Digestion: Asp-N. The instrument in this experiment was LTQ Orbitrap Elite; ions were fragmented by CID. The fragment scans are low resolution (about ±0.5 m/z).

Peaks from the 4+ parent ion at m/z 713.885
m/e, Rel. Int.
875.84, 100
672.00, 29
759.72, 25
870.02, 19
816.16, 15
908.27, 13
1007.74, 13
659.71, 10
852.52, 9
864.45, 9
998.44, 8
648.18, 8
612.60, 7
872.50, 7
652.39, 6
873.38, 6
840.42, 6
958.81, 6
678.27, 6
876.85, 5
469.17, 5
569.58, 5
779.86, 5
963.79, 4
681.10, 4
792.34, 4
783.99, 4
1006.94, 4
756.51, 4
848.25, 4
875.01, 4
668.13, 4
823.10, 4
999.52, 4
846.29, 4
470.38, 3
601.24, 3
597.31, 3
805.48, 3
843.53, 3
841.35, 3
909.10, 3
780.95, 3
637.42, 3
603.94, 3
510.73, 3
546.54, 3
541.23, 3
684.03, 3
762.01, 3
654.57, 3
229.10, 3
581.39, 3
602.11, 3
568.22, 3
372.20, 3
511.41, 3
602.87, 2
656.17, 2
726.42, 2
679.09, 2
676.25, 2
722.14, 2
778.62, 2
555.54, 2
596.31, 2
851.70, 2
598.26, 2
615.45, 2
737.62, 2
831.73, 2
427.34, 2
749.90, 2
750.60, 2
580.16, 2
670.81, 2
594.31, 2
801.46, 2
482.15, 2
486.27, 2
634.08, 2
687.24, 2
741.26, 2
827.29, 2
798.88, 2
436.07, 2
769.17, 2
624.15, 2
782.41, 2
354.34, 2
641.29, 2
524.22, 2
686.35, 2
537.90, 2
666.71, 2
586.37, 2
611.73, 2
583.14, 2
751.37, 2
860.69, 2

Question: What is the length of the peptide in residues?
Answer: Residues: 27.

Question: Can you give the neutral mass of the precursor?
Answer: Take the m/z, subtract 1.00728, multiply what remains by 4, and you get 2851.511 Da.

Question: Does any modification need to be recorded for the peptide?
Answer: Modifications to report: none.

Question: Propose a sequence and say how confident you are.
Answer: {"DIAGKGLANPTALLLSSVMMLKHMNLN": "very high"}

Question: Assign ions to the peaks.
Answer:
- 659.71: b14-18^2 or y11^2
- 672.00: y18^3
- 726.42: b8
- 756.51: y6
- 759.72: y13^2 or b16-18^2
- 816.16: y14^2
- 840.42: b9
- 841.35: b9 isotope
- 852.52: b18-18^2 or y7-17
- 875.84: y25^3
- 908.27: y16^2
- 998.44: y18-18^2 or y18-17^2

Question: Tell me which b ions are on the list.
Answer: b8 and b9.

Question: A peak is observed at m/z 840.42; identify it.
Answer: The ion observed at m/z 840.42 is b9. It represents the first 9 residues (DIAGKGLAN), charge 1+.

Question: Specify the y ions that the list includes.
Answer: y6, y14, y16, y18 and y25.

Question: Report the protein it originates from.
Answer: Isocitrate dehydrogenase [NAD] subunit 2, mitochondrial (idh2, Q9USP8), residues 310 to 336.